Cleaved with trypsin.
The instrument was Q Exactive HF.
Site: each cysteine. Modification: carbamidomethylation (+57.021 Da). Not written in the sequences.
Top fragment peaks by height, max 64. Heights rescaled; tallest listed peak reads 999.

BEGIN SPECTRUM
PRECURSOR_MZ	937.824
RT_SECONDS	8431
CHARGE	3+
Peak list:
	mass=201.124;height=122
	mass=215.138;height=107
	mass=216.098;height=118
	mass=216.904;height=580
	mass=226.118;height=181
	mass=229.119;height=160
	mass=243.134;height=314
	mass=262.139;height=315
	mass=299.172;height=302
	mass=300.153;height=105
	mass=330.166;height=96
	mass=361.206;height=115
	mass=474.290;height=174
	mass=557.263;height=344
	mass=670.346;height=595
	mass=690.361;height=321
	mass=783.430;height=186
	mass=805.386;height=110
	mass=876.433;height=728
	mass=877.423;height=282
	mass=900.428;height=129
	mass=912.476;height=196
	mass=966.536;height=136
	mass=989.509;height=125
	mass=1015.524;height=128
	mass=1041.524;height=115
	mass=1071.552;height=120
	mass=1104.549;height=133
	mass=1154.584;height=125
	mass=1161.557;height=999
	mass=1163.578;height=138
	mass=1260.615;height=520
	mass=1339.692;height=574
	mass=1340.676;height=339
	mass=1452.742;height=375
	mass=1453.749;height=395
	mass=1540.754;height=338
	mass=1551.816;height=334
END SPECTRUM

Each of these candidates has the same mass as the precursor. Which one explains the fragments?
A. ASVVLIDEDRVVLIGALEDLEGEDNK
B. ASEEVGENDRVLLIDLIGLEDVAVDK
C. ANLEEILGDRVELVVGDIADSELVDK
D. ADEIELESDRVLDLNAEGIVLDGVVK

The answer is C, ANLEEILGDRVELVVGDIADSELVDK. b and y ions matched: 0 for A, 2 for B, 18 for C and 0 for D.

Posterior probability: 99%
Annotated peaks: 1161.557 = y11, 876.433 = y8, 670.346 = b6, 1339.692 = b12, 1260.615 = y12, 1453.749 = b13 iso1, 1452.742 = b13, 557.263 = b5, 1551.816 = b14, 690.361 = y6, 262.139 = y2, 243.134 = int. LE, 299.172 = b3, 783.430 = b7, 474.290 = y4, 229.119 = int. VE, 1104.549 = y10, 989.509 = y9, 201.124 = int. VE-28, 1071.552 = y20^2, 361.206 = y3, 805.386 = y7, 215.138 = int. LE-28, 300.153 = int. DIA, 330.166 = int. SEL